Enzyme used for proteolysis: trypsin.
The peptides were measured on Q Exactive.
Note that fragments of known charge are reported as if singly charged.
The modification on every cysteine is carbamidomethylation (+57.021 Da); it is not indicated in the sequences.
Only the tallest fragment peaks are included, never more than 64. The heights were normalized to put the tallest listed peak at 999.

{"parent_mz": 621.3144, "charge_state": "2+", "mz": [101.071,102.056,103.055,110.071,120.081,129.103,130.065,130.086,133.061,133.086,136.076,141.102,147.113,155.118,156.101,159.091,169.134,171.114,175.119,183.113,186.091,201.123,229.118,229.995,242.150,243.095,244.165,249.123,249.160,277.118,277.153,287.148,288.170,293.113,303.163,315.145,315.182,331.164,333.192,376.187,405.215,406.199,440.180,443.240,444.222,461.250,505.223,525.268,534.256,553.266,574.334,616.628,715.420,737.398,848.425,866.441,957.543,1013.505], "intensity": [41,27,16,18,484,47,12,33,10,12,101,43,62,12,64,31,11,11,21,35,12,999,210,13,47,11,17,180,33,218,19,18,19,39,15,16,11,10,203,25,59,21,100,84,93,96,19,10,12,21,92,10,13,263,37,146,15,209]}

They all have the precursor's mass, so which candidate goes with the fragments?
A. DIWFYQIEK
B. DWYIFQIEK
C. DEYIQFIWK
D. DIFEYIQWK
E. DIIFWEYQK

DIFEYIQWK, choice D. Ion types: b and y; matched: 3 for A, 1 for B, 2 for C, 9 for D and 3 for E.

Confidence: very strong
Fragment assignments:
| m/z | ion |
|---|---|
| 101.07 | Imm-Q |
| 102.06 | Imm-E |
| 120.08 | Imm-F |
| 129.10 | y1-H2O |
| 130.09 | y1-NH3 |
| 136.08 | Imm-Y |
| 147.11 | y1 |
| 159.09 | Imm-W |
| 201.12 | a2 |
| 229.12 | b2 |
| 242.15 | internal-IQ |
| 249.12 | internal-FE-CO |
| 249.16 | internal-YI-CO |
| 277.12 | internal-FE |
| 277.15 | internal-YI |
| 287.15 | internal-QW-CO |
| 293.11 | internal-EY |
| 315.15 | internal-QW |
| 315.18 | y2-H2O |
| 333.19 | y2 |
| 376.19 | b3 |
| 405.22 | internal-YIQ |
| 406.20 | internal-EYI |
| 440.18 | internal-FEY |
| 443.24 | y3-H2O |
| 444.22 | y3-NH3 |
| 461.25 | y3 |
| 534.26 | internal-EYIQ |
| 553.27 | internal-IFEY |
| 574.33 | y4 |
| 737.40 | y5 |
| 848.43 | y6-H2O |
| 866.44 | y6 |
| 1013.51 | y7 |